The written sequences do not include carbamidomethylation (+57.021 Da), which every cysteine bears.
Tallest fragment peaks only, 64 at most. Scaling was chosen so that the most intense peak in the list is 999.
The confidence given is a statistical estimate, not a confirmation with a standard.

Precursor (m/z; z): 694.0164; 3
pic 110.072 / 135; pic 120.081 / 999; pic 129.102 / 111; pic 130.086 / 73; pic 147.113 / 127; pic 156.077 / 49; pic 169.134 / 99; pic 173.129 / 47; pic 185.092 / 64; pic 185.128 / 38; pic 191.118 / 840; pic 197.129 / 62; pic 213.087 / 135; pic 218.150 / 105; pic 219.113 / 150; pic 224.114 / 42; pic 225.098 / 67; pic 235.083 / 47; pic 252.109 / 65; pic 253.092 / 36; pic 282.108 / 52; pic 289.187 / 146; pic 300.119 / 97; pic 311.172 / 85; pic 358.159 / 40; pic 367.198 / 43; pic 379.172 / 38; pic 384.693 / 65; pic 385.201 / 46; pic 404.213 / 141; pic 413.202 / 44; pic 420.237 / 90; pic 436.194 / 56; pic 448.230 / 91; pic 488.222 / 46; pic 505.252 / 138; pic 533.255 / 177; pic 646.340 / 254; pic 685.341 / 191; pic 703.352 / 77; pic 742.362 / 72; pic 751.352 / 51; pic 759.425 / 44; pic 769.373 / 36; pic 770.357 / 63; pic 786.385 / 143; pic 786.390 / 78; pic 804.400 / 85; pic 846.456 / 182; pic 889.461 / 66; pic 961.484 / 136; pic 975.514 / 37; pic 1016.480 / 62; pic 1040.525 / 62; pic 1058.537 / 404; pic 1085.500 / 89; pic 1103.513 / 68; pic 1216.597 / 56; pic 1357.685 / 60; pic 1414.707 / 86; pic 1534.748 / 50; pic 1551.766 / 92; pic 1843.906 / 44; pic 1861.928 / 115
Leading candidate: AFPVNHGPTTPDSLLEDAAK
How sure: 99%
Formula: C92H142N24O31 | Monoisotopic mass: 2079.0273 Da | Error: +0.0 ppm | Matched intensity: 75% | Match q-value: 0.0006 | Measured neutral mass: 2079.027 Da | Residues the ladder does not order: A1-F2, P3-N5, P8-T10
Peaks accounted for:
m/z 120.081: immonium F
m/z 191.118: a2+
m/z 1058.537: y10+
m/z 646.340: y6+
m/z 846.456: y8+
m/z 533.255: y5+
m/z 219.113: b2+
m/z 289.187: y3+
m/z 404.213: y4+
m/z 505.252: int. PVNHG
m/z 961.484: y9+
m/z 213.087: int. PD
m/z 110.072: immonium H
m/z 147.113: y1+
m/z 1861.928: y18+
m/z 129.102: y1-H2O+
m/z 218.150: y2+
m/z 169.134: int. PV-CO
m/z 300.119: int. PDS
m/z 1551.766: y15+
m/z 448.230: int. PVNH
m/z 1414.707: y14+
m/z 311.172: int. PVN
m/z 130.086: y1-NH3+
m/z 252.109: int. NH
m/z 185.092: int. PD-CO
m/z 1040.525: y10-H2O+
m/z 197.129: int. PV
m/z 1357.685: y13+
m/z 282.108: int. PDS-H2O
m/z 1534.748: y15-NH3+
m/z 759.425: y7+
m/z 413.202: int. PDSL
m/z 1843.906: y18-H2O+
m/z 224.114: int. NH-CO
m/z 358.159: int. LED

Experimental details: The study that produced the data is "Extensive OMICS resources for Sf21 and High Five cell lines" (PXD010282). Organisms in this study: Spodoptera frugiperda and Trichoplusia ni. Conditions of this sample: strain: Sf21; material: cells; extract: tryptic peptides, high pH reversed-phase prefractionated; method: MaxQuant Andromeda peak list, HCD FTMS. Digestion protease: trypsin. Charge deconvolution was applied to those fragments whose charge was readable.